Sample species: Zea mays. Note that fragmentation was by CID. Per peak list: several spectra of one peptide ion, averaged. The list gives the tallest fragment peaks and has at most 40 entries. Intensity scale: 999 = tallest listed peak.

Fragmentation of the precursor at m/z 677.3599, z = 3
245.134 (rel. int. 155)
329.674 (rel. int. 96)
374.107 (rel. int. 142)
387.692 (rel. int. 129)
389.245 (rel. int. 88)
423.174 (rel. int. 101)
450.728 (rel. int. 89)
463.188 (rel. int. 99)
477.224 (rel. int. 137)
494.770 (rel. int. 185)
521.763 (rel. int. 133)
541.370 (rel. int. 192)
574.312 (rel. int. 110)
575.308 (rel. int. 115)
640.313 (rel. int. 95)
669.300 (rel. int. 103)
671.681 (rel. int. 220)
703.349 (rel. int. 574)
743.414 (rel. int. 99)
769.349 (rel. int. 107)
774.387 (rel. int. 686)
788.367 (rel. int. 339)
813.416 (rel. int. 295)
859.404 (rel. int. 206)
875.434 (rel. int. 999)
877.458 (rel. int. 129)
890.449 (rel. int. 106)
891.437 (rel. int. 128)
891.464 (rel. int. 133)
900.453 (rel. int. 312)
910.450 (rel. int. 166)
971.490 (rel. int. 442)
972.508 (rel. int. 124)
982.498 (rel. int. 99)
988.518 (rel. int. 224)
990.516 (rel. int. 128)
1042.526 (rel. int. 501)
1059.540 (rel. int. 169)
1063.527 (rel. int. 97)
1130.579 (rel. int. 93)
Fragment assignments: 574.312 (y5+) | 703.349 (y6+ +E) | 774.387 (y7+ +A) | 387.692 (y7++) | 875.434 (y8+ +T) | 988.518 (y9+ +L) | 494.770 (y9++) | 1059.540 (y10+ +A) | 1130.579 (y11+ +A) | 329.674 (b6++) | 900.453 (b8+ +EI) | 450.728 (b8++) | 971.490 (b9+ +A) | 1042.526 (b10+ +A) | 521.763 (b10++) | 640.313 (b6-H2O+) | 769.349 (b7-H2O+) | 671.681 (p-NH3+++) | 972.508 (b9+ isotope)
Leading candidate: LAEKDTEIAALTAENAELK - near certain
Mods: none; Monoisotopic mass: 2029.0579 Da; Intensity explained: 63%; Residues the ladder does not order: L1-T6, E7-I8, N15-K19